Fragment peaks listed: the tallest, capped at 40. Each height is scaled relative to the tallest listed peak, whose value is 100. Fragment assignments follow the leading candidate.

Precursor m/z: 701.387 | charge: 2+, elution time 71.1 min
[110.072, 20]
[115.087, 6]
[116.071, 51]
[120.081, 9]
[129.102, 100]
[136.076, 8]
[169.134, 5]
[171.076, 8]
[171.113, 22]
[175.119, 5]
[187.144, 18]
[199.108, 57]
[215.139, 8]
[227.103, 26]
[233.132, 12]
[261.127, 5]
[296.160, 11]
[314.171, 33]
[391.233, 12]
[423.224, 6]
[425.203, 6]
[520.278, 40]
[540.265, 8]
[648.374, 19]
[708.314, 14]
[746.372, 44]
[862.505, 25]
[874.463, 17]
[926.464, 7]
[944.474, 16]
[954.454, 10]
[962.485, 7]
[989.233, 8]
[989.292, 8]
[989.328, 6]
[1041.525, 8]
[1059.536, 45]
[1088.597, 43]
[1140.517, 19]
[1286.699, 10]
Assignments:
- 199.108: y2-H2O
- 116.071: y1
- 1059.536: y10
- 1088.597: b10
- 520.278: internal PPPVE
- 314.171: y3
- 227.103: internal EP
- 862.505: b8
- 187.144: a2
- 944.474: y9-H2O
- 391.233: internal PPPV
- 296.160: y3-H2O
- 1286.699: b12
- 1041.525: y10-H2O
- 540.265: y5
- 215.139: b2
- 962.485: y9
- 425.203: y4-H2O
- 423.224: internal PPVE
Ranked matches:
* TIKPPPVEPEPTP 99%
Modifications: none; Formula: C65H104N14O20; Calculated mass: 1400.7551 Da; Bond coverage: 6 of 12; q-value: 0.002; From protein: Titin (TTN, Q8WZ42); Position in protein: 11958-11970; Organism: Homo sapiens; Order not fixed by the main ion series: T1-I2, P5-E8, P9-E10, P11-T12

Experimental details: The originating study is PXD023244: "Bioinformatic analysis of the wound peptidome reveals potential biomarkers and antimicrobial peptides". The sample material stems from Homo sapiens. Wound fluid mixed with 8 M urea plus RapiGest, 30 kDa cut-off filtration, filtrate peptides analysed by C18 nanoLC-MS/MS on Orbitrap Fusion or Q Exactive HF-X, top-20 data-dependent acquisition, label free. Conditions of this sample: material: wound fluid; method: Q Exactive HF-X, label free, data-dependent acquisition. There was no protease digestion in this experiment.